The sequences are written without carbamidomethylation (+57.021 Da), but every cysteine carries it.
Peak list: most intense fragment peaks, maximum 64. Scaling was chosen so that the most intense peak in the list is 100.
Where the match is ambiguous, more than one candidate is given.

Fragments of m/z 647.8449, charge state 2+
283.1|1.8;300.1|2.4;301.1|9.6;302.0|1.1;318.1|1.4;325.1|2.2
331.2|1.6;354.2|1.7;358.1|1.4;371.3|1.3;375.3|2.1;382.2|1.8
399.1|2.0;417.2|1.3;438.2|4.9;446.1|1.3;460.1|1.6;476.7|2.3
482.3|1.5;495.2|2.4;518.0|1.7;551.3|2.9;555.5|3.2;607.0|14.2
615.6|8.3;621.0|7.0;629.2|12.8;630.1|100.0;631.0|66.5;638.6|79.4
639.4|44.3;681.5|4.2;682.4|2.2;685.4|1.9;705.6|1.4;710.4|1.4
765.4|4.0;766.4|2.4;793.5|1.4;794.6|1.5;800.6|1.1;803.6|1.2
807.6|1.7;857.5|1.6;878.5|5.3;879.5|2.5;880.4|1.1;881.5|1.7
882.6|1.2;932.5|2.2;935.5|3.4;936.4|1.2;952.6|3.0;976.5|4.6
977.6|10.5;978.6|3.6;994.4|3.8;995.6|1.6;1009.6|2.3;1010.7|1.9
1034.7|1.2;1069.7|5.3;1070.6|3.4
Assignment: [Acetyl]-QM[Oxidation]VIDVLHPGK
Probability: 0.60
Observed mass: 1293.675 Da
Annotation:
283.1|1.8 ?;300.1|2.4 b2-H2O;301.1|9.6 y3;302.0|1.1 ?;318.1|1.4 ?;325.1|2.2 ?
331.2|1.6 ?;354.2|1.7 ?;358.1|1.4 ?;371.3|1.3 ?;375.3|2.1 ?;382.2|1.8 ?
399.1|2.0 b3-H2O;417.2|1.3 ?;438.2|4.9 y4;446.1|1.3 ?;460.1|1.6 ?;476.7|2.3 ?
482.3|1.5 ?;495.2|2.4 ?;518.0|1.7 ?;551.3|2.9 y5;555.5|3.2 ?;607.0|14.2 ?
615.6|8.3 ?;621.0|7.0 ?;629.2|12.8 ?;630.1|100.0 ?;631.0|66.5 ?;638.6|79.4 p-H2O²⁺
639.4|44.3 ?;681.5|4.2 ?;682.4|2.2 ?;685.4|1.9 ?;705.6|1.4 ?;710.4|1.4 ?
765.4|4.0 y7;766.4|2.4 y7+i;793.5|1.4 ?;794.6|1.5 ?;800.6|1.1 ?;803.6|1.2 ?
807.6|1.7 ?;857.5|1.6 ?;878.5|5.3 y8;879.5|2.5 y8+i;880.4|1.1 ?;881.5|1.7 ?
882.6|1.2 ?;932.5|2.2 ?;935.5|3.4 ?;936.4|1.2 ?;952.6|3.0 ?;976.5|4.6 b8-H2O
977.6|10.5 y9;978.6|3.6 y9+i;994.4|3.8 b8;995.6|1.6 b8+i;1009.6|2.3 ?;1010.7|1.9 ?
1034.7|1.2 ?;1069.7|5.3 ?;1070.6|3.4 ?

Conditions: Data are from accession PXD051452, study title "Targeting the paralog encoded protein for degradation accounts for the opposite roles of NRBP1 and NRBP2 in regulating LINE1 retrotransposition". Sample: Homo sapiens. Sample conditions: strain: MCF-7; material: cells; extract: immunoprecipitate, in-gel trypsin digest. Digestion: trypsin. Fragment tolerance: 0.5 m/z.